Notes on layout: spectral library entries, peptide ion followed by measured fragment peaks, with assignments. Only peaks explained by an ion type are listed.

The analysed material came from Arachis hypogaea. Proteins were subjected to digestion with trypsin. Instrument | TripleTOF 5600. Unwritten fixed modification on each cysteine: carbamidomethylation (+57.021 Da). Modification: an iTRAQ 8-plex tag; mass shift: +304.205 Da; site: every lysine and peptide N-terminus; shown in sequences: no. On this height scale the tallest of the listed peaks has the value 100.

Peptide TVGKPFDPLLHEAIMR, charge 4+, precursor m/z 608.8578
158.092	34	y1-NH3
175.116	78	y1
305.211	72	whole tag
338.145	23	internal HEA
360.156	58	internal PFD
406.260	39	b1
487.311	31	b2-H2O
490.282	100	y4
505.327	22	b2
562.352	28	b3
619.318	83	y5
756.382	98	y6
869.461	25	y7
994.648	61	b4
1353.808	90	b7
Est. probability: 99%